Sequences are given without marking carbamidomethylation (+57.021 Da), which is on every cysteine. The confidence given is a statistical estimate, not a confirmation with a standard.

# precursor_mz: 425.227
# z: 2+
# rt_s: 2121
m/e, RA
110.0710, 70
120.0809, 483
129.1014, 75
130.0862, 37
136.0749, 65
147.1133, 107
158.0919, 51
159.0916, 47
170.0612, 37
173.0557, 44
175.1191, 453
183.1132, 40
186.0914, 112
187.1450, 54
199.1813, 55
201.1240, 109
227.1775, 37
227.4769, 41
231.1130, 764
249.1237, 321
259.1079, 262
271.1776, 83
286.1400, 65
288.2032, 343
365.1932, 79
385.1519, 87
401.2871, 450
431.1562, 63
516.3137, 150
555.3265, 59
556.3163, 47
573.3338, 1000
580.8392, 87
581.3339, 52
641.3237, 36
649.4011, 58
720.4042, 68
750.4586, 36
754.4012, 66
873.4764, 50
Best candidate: EFGDILR
Assignment confidence: secure, 99%
Modifications: none
Formula: C38H60N10O12
Monoisotopic mass: 848.4392 Da
Cleavages seen: 6 of 6
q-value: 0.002
Measured neutral mass: 848.439 Da
Residues the ladder does not order: none
Identified fragments: 120.08 -> Imm-F, 158.09 -> y1-NH3, 173.06 -> internal GD, 175.12 -> y1, 199.18 -> internal IL-CO, 227.18 -> internal IL, 249.12 -> a2, 259.11 -> b2-H2O, 271.18 -> y2-NH3, 286.14 -> internal GDI, 288.20 -> y2, 401.29 -> y3, 431.16 -> b4-H2O, 516.31 -> y4, 555.33 -> y5-H2O, 573.33 -> y5, 720.40 -> y6

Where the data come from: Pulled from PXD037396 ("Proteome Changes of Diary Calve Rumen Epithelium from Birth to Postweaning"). Organism of origin: Bos taurus. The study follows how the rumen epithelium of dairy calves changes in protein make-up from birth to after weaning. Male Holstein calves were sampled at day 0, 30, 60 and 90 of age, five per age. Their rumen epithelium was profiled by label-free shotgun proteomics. Recorded for this sample: strain: Holstein; material: rumen epithelium. The digestion used trypsin. Fragmentation: HCD; instrument: Q Exactive HF.